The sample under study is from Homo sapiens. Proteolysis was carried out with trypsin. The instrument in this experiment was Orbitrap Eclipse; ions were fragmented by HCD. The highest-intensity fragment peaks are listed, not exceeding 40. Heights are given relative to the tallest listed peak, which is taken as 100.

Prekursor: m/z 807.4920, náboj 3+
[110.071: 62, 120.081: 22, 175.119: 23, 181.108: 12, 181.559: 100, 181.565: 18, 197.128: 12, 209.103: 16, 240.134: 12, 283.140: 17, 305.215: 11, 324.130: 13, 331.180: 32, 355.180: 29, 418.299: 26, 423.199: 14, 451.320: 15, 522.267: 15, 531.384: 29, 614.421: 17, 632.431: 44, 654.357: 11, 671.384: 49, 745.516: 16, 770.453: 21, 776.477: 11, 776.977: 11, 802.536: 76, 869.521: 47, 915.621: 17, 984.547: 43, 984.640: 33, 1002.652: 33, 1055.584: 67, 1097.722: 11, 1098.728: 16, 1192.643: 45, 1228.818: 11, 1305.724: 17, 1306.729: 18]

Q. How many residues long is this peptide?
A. It contains 20 residues.

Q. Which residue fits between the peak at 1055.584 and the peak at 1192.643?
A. The difference is 137.059, which corresponds to histidine (H), residue mass 137.059.

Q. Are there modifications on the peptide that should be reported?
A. Yes; a TMTpro tag on the N-terminus.

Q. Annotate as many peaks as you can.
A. immonium H = 110.071, y_1 = 175.119, int. HA-CO = 181.108, int. VP = 197.128, int. HA = 209.103, int. PNA = 283.140, cleaved tag = 305.215, int. HAD = 324.130, b_1 = 418.299, int. HADV = 423.199, b_2 = 531.384, b_3-H2O = 614.421, b_3 = 632.431, y_6-NH3 = 654.357, y_6 = 671.384, b_4 = 745.516, y_7 = 770.453, b_12²⁺ = 776.477, b_12²⁺+i = 776.977, b_5 = 802.536, y_8 = 869.521, b_6 = 915.621, y_9 = 984.547, b_7-H2O = 984.640, b_7 = 1002.652, y_10 = 1055.584, b_8-H2O = 1097.722, y_11 = 1192.643, b_9 = 1228.818, y_12 = 1305.724, y_12+i = 1306.729

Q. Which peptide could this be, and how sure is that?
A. {"(+304.21)-LLTLGLSLLHADVVPNATIR": "99%"}

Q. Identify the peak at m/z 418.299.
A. Assignment for m/z 418.299: b_1, i.e. the first residue (L), charge 1+.

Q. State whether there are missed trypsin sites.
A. No site was missed.